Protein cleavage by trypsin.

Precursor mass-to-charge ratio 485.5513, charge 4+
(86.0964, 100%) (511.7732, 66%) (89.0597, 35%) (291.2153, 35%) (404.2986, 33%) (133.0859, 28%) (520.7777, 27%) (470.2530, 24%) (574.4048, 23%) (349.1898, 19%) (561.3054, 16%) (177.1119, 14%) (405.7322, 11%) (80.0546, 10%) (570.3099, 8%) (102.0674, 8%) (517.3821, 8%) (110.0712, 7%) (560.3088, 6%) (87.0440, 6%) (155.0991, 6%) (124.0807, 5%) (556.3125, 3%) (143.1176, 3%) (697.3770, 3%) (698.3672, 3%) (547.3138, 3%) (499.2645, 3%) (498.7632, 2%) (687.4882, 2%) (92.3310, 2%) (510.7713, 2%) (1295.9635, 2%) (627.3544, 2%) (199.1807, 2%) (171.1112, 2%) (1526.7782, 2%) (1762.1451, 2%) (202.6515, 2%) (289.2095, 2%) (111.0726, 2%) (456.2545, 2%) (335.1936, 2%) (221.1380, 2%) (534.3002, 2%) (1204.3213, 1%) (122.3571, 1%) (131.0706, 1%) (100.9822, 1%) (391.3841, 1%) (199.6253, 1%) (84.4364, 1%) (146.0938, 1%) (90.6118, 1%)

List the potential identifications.
(itraq4)-SALSGHLETVILGLLK(itraq4) (prob. 99%)

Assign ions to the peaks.
291.2153 y1, 404.2986 y2, 202.6515 y2²⁺, 517.3821 y3, 574.4048 y4, 687.4882 y5, 560.3088 b5, 697.3770 b6, 349.1898 b6²⁺, 405.7322 b7²⁺, 470.2530 b8²⁺, 520.7777 b9²⁺, 570.3099 b10²⁺, 511.7732 b9-H2O²⁺, 561.3054 b10-H2O²⁺, 143.1176 internal LG-CO, 171.1112 internal LG, 86.0964 immonium L/I, 110.0712 immonium H

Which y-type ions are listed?
y1, y2, y3, y4 and y5.

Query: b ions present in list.
b5, b6, b7, b8, b9 and b10.

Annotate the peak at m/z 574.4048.
The identity of the m/z 574.4048 peak is y4: the last 4 residues (GLLK), charge 1+.